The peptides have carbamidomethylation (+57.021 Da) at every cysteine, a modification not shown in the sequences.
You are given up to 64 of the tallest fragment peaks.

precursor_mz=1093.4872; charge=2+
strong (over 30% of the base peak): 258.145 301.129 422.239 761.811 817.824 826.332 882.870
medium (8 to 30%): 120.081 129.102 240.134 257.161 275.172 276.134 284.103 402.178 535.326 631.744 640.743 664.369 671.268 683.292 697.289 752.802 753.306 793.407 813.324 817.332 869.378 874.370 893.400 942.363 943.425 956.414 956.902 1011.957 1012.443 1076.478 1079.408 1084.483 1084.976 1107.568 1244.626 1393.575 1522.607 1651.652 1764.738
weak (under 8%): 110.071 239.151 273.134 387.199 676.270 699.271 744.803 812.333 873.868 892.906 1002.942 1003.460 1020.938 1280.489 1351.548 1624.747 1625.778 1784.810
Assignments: [(826.332, "b13 2+"), (301.129, "b2"), (422.239, "y3"), (882.870, "b14 2+"), (258.145, "y2-NH3"), (761.811, "b12 2+"), (817.824, "b13-NH3 2+"), (943.425, "y15 2+"), (1084.976, "p-NH3 2+"), (275.172, "y2"), (535.326, "y4"), (402.178, "b3"), (697.289, "b11 2+"), (942.363, "b7"), (1084.483, "p-H2O 2+"), (276.134, "int FQ"), (817.332, "b13-H2O 2+"), (1011.957, "y16 2+"), (640.743, "b10 2+"), (956.414, "b15 2+"), (257.161, "y2-H2O"), (664.369, "y5"), (813.324, "b6"), (1107.568, "y9"), (874.370, "b14-NH3 2+"), (1522.607, "b12"), (793.407, "y6"), (1079.408, "b8"), (753.306, "b12-NH3 2+"), (1651.652, "b13"), (129.102, "y1-H2O"), (1244.626, "y10"), (631.744, "b10-H2O 2+"), (120.081, "Imm-F"), (1393.575, "b11"), (893.400, "y14 2+ isotope"), (671.268, "a5"), (1764.738, "b14"), (752.802, "b12-H2O 2+"), (1280.489, "b10"), (699.271, "b5"), (1624.747, "y13"), (110.071, "Imm-H"), (273.134, "a2"), (873.868, "b14-H2O 2+"), (1784.810, "y14"), (892.906, "y14 2+"), (1002.942, "y16-H2O 2+"), (1003.460, "y16-NH3 2+")]
Candidates, best first:
1) YHTCHNEHSNLEELFQK (99%)
PTMs: only the fixed ones
Molecular formula: C94H136N28O31S
Calculated monoisotopic mass: 2184.9647 Da
Share of listed intensity explained: 87%
Bond coverage: 14 of 16
Residues whose order the peaks leave open: S9-N10, Q16-K17

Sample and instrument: Experimental condition: run type: standard. Fragment ions were generated by HCD. Origin: chemical peptide synthesis.